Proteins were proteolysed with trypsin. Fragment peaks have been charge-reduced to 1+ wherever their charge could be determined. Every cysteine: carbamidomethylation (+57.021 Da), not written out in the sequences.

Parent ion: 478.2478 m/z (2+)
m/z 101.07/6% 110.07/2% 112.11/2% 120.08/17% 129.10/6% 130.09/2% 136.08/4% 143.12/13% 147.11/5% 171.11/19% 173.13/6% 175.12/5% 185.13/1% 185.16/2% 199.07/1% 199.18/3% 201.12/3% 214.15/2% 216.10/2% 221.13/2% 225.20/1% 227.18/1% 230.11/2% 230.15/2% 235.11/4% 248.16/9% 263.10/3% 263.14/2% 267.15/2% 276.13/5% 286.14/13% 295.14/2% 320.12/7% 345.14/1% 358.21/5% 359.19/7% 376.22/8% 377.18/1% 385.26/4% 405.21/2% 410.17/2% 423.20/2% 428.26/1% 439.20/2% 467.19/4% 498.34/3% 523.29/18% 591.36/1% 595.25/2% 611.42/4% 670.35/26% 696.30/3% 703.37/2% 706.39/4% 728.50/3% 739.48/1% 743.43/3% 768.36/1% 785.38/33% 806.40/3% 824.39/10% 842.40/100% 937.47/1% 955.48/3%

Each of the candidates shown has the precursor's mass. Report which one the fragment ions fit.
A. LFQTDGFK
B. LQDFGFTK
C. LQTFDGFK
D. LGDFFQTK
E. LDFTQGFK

Choice D (LGDFFQTK). Totals of matched b and y ions: 2 for A, 3 for B, 2 for C, 9 for D and 2 for E.

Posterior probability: 0.99
Labelled peaks:
  101.07 imm(Q)
  120.08 imm(F)
  129.10 y1-18
  130.09 y1-17
  143.12 a2
  147.11 y1
  171.11 b2
  230.11 internal QT
  230.15 y2-18
  235.11 internal DF-28
  248.16 y2
  263.10 internal DF
  267.15 internal FF-28
  276.13 internal FQ
  286.14 b3
  295.14 internal FF
  320.12 internal GDF
  358.21 y3-18
  359.19 y3-17
  376.22 y3
  377.18 internal FQT
  410.17 internal DFF
  423.20 internal FFQ
  467.19 internal GDFF
  523.29 y4
  670.35 y5
  768.36 y6-17
  785.38 y6
  824.39 y7-18
  842.40 y7
  955.48 parent